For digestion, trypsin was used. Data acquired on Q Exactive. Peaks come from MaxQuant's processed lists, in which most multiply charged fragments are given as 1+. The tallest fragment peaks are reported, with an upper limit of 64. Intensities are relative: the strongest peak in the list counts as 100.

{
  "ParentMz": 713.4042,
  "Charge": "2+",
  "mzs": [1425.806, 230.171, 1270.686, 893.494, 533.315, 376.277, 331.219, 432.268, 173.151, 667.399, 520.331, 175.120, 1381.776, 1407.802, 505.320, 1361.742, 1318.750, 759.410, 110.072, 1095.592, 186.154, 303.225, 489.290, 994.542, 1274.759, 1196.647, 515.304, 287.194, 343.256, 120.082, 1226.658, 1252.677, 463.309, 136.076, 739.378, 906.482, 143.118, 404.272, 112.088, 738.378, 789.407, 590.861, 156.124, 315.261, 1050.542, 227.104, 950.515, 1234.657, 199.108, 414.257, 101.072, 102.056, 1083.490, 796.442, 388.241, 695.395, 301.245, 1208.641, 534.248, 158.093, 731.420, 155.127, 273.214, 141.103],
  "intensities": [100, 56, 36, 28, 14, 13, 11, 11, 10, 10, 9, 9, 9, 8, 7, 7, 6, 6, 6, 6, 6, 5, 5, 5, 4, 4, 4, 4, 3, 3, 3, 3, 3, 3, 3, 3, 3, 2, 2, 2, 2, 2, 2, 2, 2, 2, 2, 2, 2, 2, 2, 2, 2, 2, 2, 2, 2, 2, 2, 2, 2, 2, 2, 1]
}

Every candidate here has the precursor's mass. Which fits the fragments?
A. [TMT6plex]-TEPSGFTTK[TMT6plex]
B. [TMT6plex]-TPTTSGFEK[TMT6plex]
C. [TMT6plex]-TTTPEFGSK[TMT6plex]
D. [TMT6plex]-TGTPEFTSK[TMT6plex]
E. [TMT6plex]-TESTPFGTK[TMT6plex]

C fits best.

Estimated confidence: very strong
Peak identities: 376.277 -> y1 | 463.309 -> y2 | 520.331 -> y3 | 667.399 -> y4 | 796.442 -> y5 | 893.494 -> y6 | 994.542 -> y7 | 1095.592 -> y8 | 331.219 -> b1 | 432.268 -> b2 | 533.315 -> b3 | 759.410 -> b5 | 906.482 -> b6 | 1050.542 -> b8 | 414.257 -> b2-18 | 515.304 -> b3-18 | 303.225 -> a1 | 404.272 -> a2 | 505.320 -> a3 | 731.420 -> a5 | 1425.806 -> precursor | 102.056 -> imm(E) | 120.082 -> imm(F) | 230.171 -> tag ion